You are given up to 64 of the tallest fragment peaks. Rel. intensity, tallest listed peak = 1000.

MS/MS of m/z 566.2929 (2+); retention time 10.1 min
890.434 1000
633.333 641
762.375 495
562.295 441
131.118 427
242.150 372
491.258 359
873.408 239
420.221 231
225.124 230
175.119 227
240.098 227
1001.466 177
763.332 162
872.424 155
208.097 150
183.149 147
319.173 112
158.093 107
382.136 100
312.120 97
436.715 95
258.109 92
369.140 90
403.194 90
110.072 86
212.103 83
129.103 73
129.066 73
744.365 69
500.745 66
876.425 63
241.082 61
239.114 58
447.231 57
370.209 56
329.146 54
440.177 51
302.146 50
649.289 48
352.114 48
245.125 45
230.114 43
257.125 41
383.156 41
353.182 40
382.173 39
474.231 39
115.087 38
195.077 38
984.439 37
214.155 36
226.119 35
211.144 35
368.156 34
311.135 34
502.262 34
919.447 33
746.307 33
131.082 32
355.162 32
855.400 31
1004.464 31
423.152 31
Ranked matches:
- LQQEAAATGSR | almost certain, 99%
Molecular formula: C45H78N16O18 | Mass error: +2.9 ppm | Intensity explained: 72% | Bonds covered: 8 of 10 | Precursor neutral mass: 1130.571 Da
Peaks accounted for:
158.093: y(1)-NH3
175.119: y(1)
212.103: internal-ATG-H2O
214.155: a(2)
225.124: b(2)-NH3
230.114: internal-ATG
240.098: internal-QE-H2O
242.150: b(2)
245.125: y(2)-NH3
257.125: internal-QQ
258.109: internal-QE
302.146: y(3)-NH3
311.135: internal-QEA-H2O
319.173: y(3)
329.146: internal-QEA
353.182: b(3)-NH3
370.209: b(3)
403.194: y(4)-NH3
420.221: y(4)
436.715: y(9)-H2O 2+
474.231: y(5)-NH3
491.258: y(5)
500.745: y(10)-H2O 2+
562.295: y(6)
633.333: y(7)
744.365: y(8)-H2O
762.375: y(8)
872.424: y(9)-H2O
873.408: y(9)-NH3
890.434: y(9)
1001.466: y(10)-NH3

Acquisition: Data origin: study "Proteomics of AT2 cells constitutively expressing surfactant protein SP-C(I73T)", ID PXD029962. The sample derives from Mus musculus. Sample conditions: strain: C57BL/6J; material: isolated lung alveolar type 2 cells; genotype: Sftpc I73T knock-in with Emc3 deletion in AT2 cells (I73T/CreERT;Emc3 flox/flox). Proteins were cut into peptides with trypsin. For these measurements the instrument was Q Exactive HF and fragmentation was done by HCD.